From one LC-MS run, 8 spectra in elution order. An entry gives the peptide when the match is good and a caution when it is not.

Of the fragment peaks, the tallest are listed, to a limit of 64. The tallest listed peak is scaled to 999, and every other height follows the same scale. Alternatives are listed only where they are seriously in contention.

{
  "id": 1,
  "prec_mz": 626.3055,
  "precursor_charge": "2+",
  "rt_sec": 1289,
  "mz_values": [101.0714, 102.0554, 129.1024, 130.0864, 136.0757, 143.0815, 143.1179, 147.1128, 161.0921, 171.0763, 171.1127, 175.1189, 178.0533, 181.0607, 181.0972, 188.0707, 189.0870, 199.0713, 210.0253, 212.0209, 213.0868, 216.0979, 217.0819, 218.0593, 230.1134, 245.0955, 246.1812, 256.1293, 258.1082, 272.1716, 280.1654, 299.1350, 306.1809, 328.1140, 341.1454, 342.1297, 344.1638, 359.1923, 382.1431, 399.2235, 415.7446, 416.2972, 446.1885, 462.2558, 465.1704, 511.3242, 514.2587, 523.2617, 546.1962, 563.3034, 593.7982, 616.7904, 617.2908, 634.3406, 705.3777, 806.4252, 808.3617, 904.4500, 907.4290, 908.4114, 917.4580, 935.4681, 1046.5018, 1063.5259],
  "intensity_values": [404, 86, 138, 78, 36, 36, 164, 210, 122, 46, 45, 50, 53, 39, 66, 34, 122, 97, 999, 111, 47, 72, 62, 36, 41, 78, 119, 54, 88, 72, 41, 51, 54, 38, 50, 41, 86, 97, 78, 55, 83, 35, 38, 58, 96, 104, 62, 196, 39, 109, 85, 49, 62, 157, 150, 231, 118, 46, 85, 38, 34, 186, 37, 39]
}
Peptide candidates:
- TSQETAATSEVK	very high
Species: Porites lobata
Stretches of unproven order: T1-S2, S9-E10
Annotated peaks: 101.0714 = Q immonium | 806.4252 = y8 | 147.1128 = y1 | 523.2617 = y10-18^2 | 935.4681 = y9 | 634.3406 = y6 | 705.3777 = y7 | 129.1024 = y1-18 | 189.0870 = b2 | 161.0921 = a2 | 246.1812 = y2 | 563.3034 = y5 | 102.0554 = E immonium | 130.0864 = y1-17 | 462.2558 = y4 | 299.1350 = b3-18 | 171.0763 = b2-18 | 1063.5259 = y10 | 446.1885 = b4 | 1046.5018 = y10-17 | 917.4580 = y9-18

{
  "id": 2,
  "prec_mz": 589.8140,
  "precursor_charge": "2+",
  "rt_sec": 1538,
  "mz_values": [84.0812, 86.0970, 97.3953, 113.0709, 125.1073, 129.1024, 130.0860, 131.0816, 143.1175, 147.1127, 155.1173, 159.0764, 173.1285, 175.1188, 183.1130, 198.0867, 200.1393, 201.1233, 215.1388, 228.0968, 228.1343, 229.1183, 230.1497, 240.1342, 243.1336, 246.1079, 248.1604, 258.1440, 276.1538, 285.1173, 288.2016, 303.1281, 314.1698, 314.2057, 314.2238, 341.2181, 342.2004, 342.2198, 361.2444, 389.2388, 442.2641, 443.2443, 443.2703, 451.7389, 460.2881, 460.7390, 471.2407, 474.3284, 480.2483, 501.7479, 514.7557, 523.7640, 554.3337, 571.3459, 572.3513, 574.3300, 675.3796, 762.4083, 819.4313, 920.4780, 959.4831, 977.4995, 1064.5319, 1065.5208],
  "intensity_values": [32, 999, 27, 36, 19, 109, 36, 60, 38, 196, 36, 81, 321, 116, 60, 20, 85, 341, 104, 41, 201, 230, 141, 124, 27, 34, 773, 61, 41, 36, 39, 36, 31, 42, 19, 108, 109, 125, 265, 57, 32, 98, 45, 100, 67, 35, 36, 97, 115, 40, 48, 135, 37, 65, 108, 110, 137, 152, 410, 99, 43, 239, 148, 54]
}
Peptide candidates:
- LSGTGSTNATIR as its M+1 isotope	very high
Species: Porites lobata
Stretches of unproven order: A9-T10
Annotated peaks: 86.0970 = L/I immonium | 819.4313 = y8 | 201.1233 = b2 | 173.1285 = a2 | 977.4995 = y10 | 762.4083 = y7 | 1064.5319 = y11 | 230.1497 = a3 | 675.3796 = y6 | 523.7640 = y11-18^2 | 240.1342 = b3-18 | 175.1188 = y1 | 480.2483 = y10-18^2 | 574.3300 = y5 | 215.1388 = internal TI | 451.7389 = y9-18^2 | 920.4780 = y9 | 159.0764 = internal GT | 460.2881 = y4 | 258.1440 = b3 | 183.1130 = b2-18 | 131.0816 = internal GT-28 | 959.4831 = y10-18 | 228.0968 = internal SGT-18 | 288.2016 = y2 | 285.1173 = internal STN-18 | 303.1281 = internal STN | 460.7390 = y9^2 | 246.1079 = internal SGT

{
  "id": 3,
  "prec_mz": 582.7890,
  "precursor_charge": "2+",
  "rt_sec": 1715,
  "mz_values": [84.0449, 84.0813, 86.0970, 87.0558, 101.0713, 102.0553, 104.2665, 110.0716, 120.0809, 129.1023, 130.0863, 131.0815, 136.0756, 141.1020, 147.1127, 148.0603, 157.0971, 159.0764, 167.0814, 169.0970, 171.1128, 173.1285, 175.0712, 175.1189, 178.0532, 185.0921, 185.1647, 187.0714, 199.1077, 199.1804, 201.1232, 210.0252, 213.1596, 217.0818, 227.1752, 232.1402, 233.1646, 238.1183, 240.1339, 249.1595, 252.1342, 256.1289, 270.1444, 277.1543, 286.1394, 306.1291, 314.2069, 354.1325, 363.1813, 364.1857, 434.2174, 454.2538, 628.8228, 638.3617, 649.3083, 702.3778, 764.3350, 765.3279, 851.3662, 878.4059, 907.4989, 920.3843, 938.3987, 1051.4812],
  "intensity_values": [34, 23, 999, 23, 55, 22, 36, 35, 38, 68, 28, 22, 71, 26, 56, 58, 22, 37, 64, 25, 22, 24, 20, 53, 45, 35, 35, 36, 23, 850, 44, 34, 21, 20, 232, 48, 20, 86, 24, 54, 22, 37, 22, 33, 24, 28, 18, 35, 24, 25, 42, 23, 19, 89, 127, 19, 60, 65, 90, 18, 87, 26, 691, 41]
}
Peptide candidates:
- IISSDSQAMGR	very high
Species: Porites lobata
Stretches of unproven order: S6-Q7
Annotated peaks: 86.0970 = L/I immonium | 199.1804 = a2 | 938.3987 = y9 | 227.1752 = b2 | 649.3083 = y6 | 851.3662 = y8 | 764.3350 = y7 | 101.0713 = Q immonium | 175.1189 = y1 | 232.1402 = y2 | 201.1232 = internal IS | 434.2174 = y4 | 1051.4812 = y10 | 84.0449 = Q-17 immonium | 920.3843 = y9-18 | 363.1813 = y3 | 173.1285 = internal IS-28 | 175.0712 = internal SS | 314.2069 = b3

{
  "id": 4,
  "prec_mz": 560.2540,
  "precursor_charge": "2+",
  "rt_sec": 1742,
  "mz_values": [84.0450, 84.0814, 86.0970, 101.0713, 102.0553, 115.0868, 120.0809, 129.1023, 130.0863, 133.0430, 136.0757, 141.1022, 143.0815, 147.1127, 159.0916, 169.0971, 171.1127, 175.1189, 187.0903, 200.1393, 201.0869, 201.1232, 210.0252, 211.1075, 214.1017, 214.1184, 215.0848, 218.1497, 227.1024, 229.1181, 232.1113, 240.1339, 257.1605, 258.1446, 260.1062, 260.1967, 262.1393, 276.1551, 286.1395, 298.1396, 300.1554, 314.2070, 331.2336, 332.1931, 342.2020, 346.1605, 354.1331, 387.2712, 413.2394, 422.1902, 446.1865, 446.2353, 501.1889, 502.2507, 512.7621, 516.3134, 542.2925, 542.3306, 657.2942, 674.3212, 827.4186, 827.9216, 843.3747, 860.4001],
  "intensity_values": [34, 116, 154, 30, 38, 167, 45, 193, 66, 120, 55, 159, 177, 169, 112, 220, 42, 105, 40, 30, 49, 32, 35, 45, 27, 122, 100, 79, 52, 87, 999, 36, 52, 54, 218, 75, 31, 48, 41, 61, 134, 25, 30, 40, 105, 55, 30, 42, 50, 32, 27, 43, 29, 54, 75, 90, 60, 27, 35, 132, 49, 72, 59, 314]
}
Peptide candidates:
- C(cam)VWNNNGQK	very high
Species: Porites lobata
Stretches of unproven order: C1-V2, G7-Q8
Annotated peaks: 232.1113 = a2 | 860.4001 = y7 | 260.1062 = b2 | 129.1023 = y1-18 | 147.1127 = y1 | 674.3212 = y6 | 133.0430 = a1 | 84.0814 = K-17 immonium | 159.0916 = W immonium | 130.0863 = y1-17 | 843.3747 = y7-17 | 258.1446 = y2-17 | 257.1605 = y2-18 | 446.2353 = y4 | 332.1931 = y3 | 657.2942 = y6-17 | 84.0450 = Q-17 immonium | 422.1902 = y7-17^2 | 101.0713 = Q immonium | 446.1865 = b3

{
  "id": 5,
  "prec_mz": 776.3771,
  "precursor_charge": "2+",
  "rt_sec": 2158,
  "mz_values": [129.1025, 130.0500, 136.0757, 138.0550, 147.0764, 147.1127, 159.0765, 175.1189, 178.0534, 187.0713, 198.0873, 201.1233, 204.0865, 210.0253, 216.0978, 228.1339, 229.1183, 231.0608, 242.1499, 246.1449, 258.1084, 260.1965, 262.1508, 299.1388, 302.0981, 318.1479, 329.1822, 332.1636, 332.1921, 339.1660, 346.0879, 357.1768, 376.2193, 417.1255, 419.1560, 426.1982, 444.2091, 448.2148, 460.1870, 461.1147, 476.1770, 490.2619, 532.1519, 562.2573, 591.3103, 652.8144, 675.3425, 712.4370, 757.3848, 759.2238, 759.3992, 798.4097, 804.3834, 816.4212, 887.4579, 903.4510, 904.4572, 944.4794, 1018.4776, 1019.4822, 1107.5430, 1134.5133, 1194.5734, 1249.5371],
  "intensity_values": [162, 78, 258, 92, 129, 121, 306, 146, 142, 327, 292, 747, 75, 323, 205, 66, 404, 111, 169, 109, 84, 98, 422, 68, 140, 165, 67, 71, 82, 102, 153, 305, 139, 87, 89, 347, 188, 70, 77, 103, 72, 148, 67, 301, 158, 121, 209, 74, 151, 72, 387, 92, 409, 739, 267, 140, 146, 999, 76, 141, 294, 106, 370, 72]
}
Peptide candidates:
- DLQSYGAGPATNGTAK as its M+1 isotope	very high
Species: Porites lobata
Stretches of unproven order: D1-L2, P9-A10, G13-A15
Annotated peaks: 944.4794 = y11 | 201.1233 = a2 | 816.4212 = y9 | 229.1183 = b2 | 759.3992 = y8 | 1194.5734 = y13 | 426.1982 = b4-18 | 159.0765 = internal GT | 357.1768 = b3 | 1107.5430 = y12 | 198.0873 = internal QS-18 | 887.4579 = y10 | 136.0757 = Y immonium | 216.0978 = internal QS | 444.2091 = b4 | 242.1499 = internal LQ | 129.1025 = y1-18 | 591.3103 = y6 | 490.2619 = y5 | 376.2193 = y4 | 652.8144 = y14-18^2 | 147.1127 = y1 | 339.1660 = b3-18 | 798.4097 = y9-18 | 329.1822 = a3

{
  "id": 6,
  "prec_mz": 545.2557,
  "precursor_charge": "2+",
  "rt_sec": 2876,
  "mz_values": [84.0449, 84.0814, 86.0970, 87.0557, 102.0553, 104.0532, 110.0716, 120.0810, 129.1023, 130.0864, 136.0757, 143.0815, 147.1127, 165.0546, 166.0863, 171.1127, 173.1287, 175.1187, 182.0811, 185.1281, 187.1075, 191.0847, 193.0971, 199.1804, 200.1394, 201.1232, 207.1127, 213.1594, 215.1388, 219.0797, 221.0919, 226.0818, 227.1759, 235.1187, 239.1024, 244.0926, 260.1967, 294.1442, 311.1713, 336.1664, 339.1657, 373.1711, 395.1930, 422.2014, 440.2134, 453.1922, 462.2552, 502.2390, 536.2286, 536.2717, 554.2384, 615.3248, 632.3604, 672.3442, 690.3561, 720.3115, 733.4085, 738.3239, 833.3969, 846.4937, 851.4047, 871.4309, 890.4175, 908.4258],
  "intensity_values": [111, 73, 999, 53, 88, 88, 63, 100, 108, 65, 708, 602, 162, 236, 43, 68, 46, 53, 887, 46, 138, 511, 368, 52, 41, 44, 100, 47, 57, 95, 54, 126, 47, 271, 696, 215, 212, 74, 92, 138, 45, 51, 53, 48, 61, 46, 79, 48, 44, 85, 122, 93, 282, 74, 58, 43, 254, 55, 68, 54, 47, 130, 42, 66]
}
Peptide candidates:
- SMPHTPSLGY	very high
Species: Porites lobata
Stretches of unproven order: S1-M2, P3-H4, P6-S7
Annotated peaks: 86.0970 = L/I immonium | 182.0811 = y1 | 136.0757 = Y immonium | 239.1024 = y2 | 191.0847 = a2 | 235.1187 = internal PH | 336.1664 = internal PHT | 871.4309 = y8 | 554.2384 = b5 | 219.0797 = b2 | 104.0532 = M immonium | 536.2717 = y5 | 171.1127 = internal LG | 833.3969 = b8-18 | 908.4258 = b9 | 110.0716 = H immonium | 738.3239 = b7 | 221.0919 = y2-18 | 851.4047 = b8 | 453.1922 = b4 | 173.1287 = internal SL-28 | 201.1232 = internal SL | 536.2286 = b5-18 | 720.3115 = b7-18 | 890.4175 = b9-18

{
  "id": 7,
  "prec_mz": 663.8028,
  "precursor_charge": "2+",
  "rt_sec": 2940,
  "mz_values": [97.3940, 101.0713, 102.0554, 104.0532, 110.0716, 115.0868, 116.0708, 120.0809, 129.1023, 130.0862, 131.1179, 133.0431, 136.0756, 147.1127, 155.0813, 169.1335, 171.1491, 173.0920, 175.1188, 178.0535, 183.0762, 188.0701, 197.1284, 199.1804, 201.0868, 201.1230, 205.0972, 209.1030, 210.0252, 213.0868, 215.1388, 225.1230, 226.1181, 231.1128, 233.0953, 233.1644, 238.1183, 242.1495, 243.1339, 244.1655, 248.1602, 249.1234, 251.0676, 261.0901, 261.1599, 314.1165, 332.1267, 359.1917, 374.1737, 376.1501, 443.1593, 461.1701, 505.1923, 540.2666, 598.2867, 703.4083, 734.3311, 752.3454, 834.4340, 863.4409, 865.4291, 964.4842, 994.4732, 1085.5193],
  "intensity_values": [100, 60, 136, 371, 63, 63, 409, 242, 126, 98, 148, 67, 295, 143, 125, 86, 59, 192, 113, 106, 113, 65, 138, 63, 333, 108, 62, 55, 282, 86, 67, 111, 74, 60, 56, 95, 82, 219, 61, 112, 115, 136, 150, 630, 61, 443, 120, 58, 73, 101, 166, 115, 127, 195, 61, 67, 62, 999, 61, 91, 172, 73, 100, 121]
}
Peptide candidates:
- EAMEIPDYETK as its M+1 isotope	very high
Species: Porites lobata
Stretches of unproven order: E1-A2, P6-D7, Y8-E9
Annotated peaks: 752.3454 = y6 | 261.0901 = internal ME | 314.1165 = b3-18 | 104.0532 = M immonium | 201.0868 = b2 | 136.0756 = Y immonium | 540.2666 = y4 | 173.0920 = a2 | 865.4291 = y7 | 443.1593 = b4-18 | 147.1127 = y1 | 102.0554 = a1 | 505.1923 = internal PDYE | 129.1023 = y1-18 | 332.1267 = b3 | 461.1701 = b4 | 248.1602 = y2 | 183.0762 = b2-18 | 225.1230 = internal EI-18 | 376.1501 = internal PDY | 994.4732 = y8 | 130.0862 = y1-17 | 213.0868 = internal PD | 374.1737 = internal MEI | 215.1388 = internal EI-28 | 734.3311 = y6-18 | 243.1339 = internal EI | 359.1917 = y3-18 | 233.0953 = internal ME-28

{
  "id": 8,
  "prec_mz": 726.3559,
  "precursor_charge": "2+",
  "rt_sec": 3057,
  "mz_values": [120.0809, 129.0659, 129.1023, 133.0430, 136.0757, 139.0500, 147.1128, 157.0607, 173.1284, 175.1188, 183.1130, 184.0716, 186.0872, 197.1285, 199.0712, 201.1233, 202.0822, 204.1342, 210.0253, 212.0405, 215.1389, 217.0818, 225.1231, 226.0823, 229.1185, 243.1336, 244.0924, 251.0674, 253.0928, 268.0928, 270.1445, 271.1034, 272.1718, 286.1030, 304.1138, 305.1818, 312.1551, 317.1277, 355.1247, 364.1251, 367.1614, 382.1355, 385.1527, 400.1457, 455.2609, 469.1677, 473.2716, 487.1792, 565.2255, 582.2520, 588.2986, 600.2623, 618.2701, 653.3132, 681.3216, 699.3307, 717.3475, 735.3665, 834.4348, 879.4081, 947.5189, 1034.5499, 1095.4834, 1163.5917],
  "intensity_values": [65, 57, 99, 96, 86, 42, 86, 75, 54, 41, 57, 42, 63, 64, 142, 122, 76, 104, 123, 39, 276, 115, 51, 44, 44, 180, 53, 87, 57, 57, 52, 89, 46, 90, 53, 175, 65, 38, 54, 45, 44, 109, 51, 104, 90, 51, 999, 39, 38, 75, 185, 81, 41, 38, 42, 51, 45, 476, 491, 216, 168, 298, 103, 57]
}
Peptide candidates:
- EIISEPEFETEK as its M+1 isotope	low
Annotated peaks: 215.1389 = a2 | 879.4081 = y7 | 243.1336 = b2 | 1095.4834 = y9 | 129.1023 = y1-18 | 147.1128 = y1 | 120.0809 = F immonium | 225.1231 = b2-18 | 653.3132 = y5

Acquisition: In terms of species, the sample is from Porites lobata. Recorded for this sample: material: coral fragment; extract: host S9 post-mitochondrial protein fraction, tryptic digest. Enzyme: trypsin. Acquired on Q Exactive with HCD.